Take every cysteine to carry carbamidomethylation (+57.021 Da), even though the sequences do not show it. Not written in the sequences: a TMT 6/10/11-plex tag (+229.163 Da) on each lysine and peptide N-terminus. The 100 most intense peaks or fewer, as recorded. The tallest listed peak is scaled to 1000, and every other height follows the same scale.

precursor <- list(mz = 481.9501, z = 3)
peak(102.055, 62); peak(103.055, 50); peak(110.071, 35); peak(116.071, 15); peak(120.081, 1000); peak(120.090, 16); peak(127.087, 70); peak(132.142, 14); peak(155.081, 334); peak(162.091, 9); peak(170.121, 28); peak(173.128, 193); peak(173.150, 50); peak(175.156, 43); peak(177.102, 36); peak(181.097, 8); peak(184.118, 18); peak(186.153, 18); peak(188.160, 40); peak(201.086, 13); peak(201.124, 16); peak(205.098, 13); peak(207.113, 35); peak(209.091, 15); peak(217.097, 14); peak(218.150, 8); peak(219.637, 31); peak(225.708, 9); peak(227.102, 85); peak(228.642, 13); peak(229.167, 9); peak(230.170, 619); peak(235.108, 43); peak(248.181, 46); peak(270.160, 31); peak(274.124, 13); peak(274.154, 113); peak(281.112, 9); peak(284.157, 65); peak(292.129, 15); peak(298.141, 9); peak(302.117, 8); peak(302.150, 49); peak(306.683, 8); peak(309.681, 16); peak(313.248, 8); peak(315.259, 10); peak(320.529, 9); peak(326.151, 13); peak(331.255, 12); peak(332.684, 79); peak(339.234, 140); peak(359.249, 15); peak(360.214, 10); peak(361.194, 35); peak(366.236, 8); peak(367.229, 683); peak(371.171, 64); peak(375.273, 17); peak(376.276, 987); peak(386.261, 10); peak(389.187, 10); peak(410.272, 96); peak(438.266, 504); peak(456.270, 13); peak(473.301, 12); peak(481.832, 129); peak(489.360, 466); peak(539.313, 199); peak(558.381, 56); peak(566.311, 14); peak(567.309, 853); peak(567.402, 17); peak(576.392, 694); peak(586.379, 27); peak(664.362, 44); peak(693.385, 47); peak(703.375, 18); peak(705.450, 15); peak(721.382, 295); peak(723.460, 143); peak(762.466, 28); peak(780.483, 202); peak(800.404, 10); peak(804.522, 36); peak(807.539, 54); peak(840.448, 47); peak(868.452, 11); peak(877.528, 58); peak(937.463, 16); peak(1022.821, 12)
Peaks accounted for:
376.276	y1+
489.360	y2+
576.392	y3+
723.460	y4+
780.483	y5+
877.528	y6+
539.313	y8++
367.229	b1+
184.118	b1++
438.266	b2+
219.637	b2++
567.309	b3+
284.157	b3++
664.362	b4+
332.684	b4++
721.382	b5+
361.194	b5++
868.452	b6+
359.249	y1-NH3+
558.381	y3-H2O+
705.450	y4-H2O+
762.466	y5-H2O+
703.375	b5-H2O+
339.234	a1+
410.272	a2+
693.385	a5+
127.087	int PG-CO
155.081	int PG
173.128	int SL-CO
177.102	int GF-CO
201.086	int AE
201.124	int SL
205.098	int GF
207.113	int FS-CO
209.091	int EP-H2O
217.097	int FS-H2O
227.102	int EP
235.108	int FS
292.129	int GFS
298.141	int AEP
302.150	int PGF
102.055	E immonium
110.071	H immonium
120.081	F immonium
230.170	tag ion
Putative peptide: HAEPGFSLK, very strong, 99%
Mods: only the fixed ones
Molecular formula: C61[13C]8H108N14[15N]2O17
Monoisotopic mass: 1442.8287 Da
Bond coverage: 8 of 8
Observed mass: 1442.828 Da

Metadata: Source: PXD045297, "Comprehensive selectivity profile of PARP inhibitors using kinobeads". Sample origin: Homo sapiens. Sample conditions: material: lysate mix of HEK293, K-562, HepG2 cells and placenta; method: kinobeads pull-down, TMT labelled. Proteolysis: trypsin.